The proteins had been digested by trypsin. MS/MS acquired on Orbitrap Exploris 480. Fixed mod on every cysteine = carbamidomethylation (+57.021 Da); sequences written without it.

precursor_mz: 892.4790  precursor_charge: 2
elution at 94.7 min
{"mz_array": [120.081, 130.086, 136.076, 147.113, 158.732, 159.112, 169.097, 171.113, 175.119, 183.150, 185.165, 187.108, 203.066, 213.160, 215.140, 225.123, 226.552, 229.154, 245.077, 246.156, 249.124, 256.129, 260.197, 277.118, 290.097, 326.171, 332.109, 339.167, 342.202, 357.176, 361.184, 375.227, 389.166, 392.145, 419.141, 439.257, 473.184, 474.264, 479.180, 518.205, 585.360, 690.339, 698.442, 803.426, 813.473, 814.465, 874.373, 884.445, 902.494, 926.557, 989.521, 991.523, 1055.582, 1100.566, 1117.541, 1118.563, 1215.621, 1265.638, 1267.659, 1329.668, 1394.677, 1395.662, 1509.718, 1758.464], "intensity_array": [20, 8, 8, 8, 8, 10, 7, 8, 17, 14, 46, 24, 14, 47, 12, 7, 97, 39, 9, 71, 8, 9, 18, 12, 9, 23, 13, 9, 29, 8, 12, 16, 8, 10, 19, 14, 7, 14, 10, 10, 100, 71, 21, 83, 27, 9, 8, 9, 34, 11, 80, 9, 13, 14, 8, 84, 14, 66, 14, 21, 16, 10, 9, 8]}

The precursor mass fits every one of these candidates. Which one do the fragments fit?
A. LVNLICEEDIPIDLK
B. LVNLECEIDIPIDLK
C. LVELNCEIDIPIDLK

Result: C, LVELNCEIDIPIDLK. The number of matched b and y ions is 7 for A, 10 for B and 12 for C.

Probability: 99%
Labelled peaks: 147.113 = y(1), 260.197 = y(2), 375.227 = y(3), 585.360 = y(5), 698.442 = y(6), 813.473 = y(7), 926.557 = y(8), 1055.582 = y(9), 1215.621 = y(10), 1329.668 = y(11), 213.160 = b(2), 342.202 = b(3), 130.086 = y(1)-NH3, 185.165 = a(2), 326.171 = int DIP, 339.167 = int ELN-H2O, 357.176 = int ELN, 439.257 = int IDIP
Probable co-eluting peptide: VSSDEFESVISELDAR/2 at m/z 891.92, with 175.119 = y(1), 187.108 = b(2), 246.156 = y(2), 361.184 = y(3), 389.166 = b(4), 474.264 = y(4), 518.205 = b(5), 690.339 = y(6), 803.426 = y(7), 902.494 = y(8), 989.521 = y(9), 1118.563 = y(10), 1265.638 = y(11), 1394.677 = y(12)